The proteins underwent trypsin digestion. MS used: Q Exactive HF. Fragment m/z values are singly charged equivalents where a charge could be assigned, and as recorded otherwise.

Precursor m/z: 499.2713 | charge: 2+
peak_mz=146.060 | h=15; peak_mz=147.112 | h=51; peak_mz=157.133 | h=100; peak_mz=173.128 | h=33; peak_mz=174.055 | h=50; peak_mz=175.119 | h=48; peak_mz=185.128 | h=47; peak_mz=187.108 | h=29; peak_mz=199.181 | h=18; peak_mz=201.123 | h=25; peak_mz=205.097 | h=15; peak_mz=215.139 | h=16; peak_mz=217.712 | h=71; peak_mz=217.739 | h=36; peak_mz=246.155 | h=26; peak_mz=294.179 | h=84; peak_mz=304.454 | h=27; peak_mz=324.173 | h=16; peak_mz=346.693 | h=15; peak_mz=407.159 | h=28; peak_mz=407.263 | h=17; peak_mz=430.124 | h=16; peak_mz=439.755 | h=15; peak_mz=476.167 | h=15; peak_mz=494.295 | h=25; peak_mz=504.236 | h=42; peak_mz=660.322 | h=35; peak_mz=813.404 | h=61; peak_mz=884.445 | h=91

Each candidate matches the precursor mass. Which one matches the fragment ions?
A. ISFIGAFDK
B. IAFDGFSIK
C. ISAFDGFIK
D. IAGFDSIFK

The answer is D, IAGFDSIFK. For the b and y ions, the match counts are 3 for A, 6 for B, 4 for C and 8 for D.

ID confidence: almost certain
Peak labels: y1+ = 147.112, a2+ = 157.133, internal-SI-CO = 173.128, b2+ = 185.128, internal-SI = 201.123, internal-GF = 205.097, y2+ = 294.179, y3+ = 407.263, y4+ = 494.295, b5+ = 504.236, y7+ = 813.404, y8+ = 884.445